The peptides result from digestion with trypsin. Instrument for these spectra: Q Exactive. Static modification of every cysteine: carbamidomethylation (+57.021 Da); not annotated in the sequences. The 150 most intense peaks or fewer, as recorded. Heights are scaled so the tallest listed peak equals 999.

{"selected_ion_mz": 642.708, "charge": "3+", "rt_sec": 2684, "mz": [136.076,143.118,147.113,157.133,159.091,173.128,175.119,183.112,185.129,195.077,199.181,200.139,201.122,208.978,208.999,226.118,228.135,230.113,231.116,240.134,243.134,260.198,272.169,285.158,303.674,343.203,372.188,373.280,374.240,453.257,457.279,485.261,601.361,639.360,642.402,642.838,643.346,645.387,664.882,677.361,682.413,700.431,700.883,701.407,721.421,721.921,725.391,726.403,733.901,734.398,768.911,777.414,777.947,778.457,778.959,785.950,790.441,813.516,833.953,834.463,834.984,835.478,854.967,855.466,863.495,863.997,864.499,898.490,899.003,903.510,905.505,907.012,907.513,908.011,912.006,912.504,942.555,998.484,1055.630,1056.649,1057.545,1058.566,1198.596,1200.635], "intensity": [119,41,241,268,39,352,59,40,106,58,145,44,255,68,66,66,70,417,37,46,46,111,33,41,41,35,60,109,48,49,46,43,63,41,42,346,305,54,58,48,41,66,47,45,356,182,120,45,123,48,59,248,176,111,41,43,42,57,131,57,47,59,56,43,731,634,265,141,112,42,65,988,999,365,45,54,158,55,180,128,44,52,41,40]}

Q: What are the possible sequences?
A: LSGNLLDREAELNKLIK [99%]

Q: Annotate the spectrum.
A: 147.113 y1, 173.128 a2, 183.112 b2-H2O, 200.139 int. NL-CO, 201.122 b2, 228.135 int. NL, 240.134 b3-H2O, 243.134 int. EL, 260.198 y2, 372.188 b4, 373.280 y3, 664.882 y11 2+, 721.421 y12 2+, 721.921 y12 2+ isotope, 768.911 b14-NH3 2+, 777.414 b14 2+, 833.953 b15 2+, 834.984 y14 2+, 835.478 y14 2+ isotope, 863.495 y15 2+, 863.997 y15 2+ isotope, 864.499 y15 2+ 2nd isotope, 898.490 y16-NH3 2+, 907.012 y16 2+, 907.513 y16 2+ isotope, 908.011 y16 2+ 2nd isotope, 1198.596 b11